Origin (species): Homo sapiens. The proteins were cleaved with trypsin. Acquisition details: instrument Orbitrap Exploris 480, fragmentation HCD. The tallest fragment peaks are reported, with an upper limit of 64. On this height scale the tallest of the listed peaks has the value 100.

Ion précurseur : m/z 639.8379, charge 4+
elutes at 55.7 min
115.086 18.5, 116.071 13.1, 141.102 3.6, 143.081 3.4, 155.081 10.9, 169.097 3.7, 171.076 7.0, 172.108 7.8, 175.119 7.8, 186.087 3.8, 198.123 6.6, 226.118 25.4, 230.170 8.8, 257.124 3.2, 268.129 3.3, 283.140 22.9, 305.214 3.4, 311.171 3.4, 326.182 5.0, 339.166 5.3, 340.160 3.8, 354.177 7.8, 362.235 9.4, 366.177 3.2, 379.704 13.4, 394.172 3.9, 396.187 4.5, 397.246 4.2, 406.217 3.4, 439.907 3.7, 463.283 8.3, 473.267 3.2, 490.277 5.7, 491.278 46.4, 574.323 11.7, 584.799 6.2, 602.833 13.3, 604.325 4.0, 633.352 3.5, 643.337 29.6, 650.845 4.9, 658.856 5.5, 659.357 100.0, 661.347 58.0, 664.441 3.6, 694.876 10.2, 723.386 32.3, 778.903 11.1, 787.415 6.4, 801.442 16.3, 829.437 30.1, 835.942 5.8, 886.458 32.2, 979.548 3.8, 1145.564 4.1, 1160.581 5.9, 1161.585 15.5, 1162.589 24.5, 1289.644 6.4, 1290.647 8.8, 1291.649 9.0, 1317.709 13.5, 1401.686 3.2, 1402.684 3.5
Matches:
1) (+304.21)-GEPGSAGPQGPPGPSGEEGK(+304.21)R (90%)
Modifications: a TMTpro tag on the N-terminus and a TMTpro tag on K20
Chemical formula: C96[13C]14H176N28[15N]4O37
Calculated mass: 2555.3225 Da
Share of listed intensity explained: 37%
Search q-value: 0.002
Protein: Collagen alpha-2(I) chain (COL1A2, P08123)
Protein positions: 361-381
Species: Homo sapiens
Order taken from the database: P3-P11, P12-S15, G16-E17, G19-K20
Ion assignments: 659.357 -> y10++, 491.278 -> b2, 226.118 -> int AGP, 283.140 -> int GPQ, 1317.709 -> y10, 362.235 -> b1, 463.283 -> a2, 175.119 -> y1, 354.177 -> int AGPQ, 490.277 -> y6++, 339.166 -> int PGPS, 650.845 -> y10-NH3++, 396.187 -> int PGPSG, 397.246 -> y4++, 340.160 -> int GPQG, 979.548 -> y6, 439.907 -> y10+++, 664.441 -> y3, 305.214 -> tag ion, 473.267 -> b2-H2O